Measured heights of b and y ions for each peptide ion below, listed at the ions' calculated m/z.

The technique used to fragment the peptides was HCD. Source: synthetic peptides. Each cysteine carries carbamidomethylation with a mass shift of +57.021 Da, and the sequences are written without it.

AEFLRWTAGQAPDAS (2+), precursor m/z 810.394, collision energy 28
(177.087, 20) y2
(201.087, 160) b2
(292.114, 30) y3
(348.155, 120) b3
(389.167, 1000) y4
(460.204, 290) y5
(488.256, 20) b8++
(516.767, 10) b9++
(580.278, 30) y11++
(580.796, 90) b10++
(588.262, 10) y6
(616.315, 110) b11++
(617.341, 70) b5
(645.284, 30) y7
(664.841, 20) b12++
(716.321, 30) y8
(722.354, 20) b13++
(757.873, 30) b14++
(803.420, 40) b6
(904.468, 110) b7
(975.505, 190) b8
(1003.448, 20) y10
(1032.526, 70) b9
(1159.549, 40) y11
(1160.585, 360) b10
(1231.622, 890) b11
(1272.633, 20) y12
(1419.702, 20) y13
(1443.702, 20) b13

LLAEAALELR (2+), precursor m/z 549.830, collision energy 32
(175.119, 40) y1
(227.175, 390) b2
(288.203, 110) y2
(298.213, 80) b3
(417.246, 60) y3
(427.255, 20) b4
(498.292, 20) b5
(530.330, 100) y4
(601.367, 210) y5
(672.404, 360) y6
(801.446, 290) y7
(872.484, 1000) y8
(985.568, 80) y9

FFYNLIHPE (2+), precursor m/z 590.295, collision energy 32
(245.113, 640) y2
(295.144, 510) b2
(382.172, 810) y3
(458.207, 50) b3
(495.256, 160) y4
(608.340, 260) y5
(722.383, 500) y6
(885.446, 1000) y7
(1032.515, 220) y8

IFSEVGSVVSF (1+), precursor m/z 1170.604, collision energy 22
(253.118, 13) y2
(352.187, 25) y3
(477.234, 89) b4
(538.287, 25) y5
(576.303, 266) b5
(595.309, 152) y6
(633.324, 139) b6
(694.377, 190) y7
(720.356, 304) b7
(819.425, 1000) b8
(823.420, 63) y8
(910.452, 101) y9
(918.493, 1000) b9
(1005.525, 316) b10

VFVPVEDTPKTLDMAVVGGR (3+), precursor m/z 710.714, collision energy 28
(175.119, 20) y1
(247.144, 450) b2
(289.162, 20) y3
(346.213, 60) b3
(388.230, 40) y4
(487.299, 30) y5
(558.336, 20) y6
(622.345, 30) y12++
(672.869, 30) y13++
(689.376, 50) y7
(730.382, 30) y14++
(786.403, 20) b7
(794.904, 90) y15++
(804.403, 30) y8
(844.438, 60) y16++
(892.964, 1000) y17++
(917.487, 20) y9
(942.498, 220) y18++
(1016.033, 40) y19++
(1018.535, 20) y10
(1243.683, 50) y12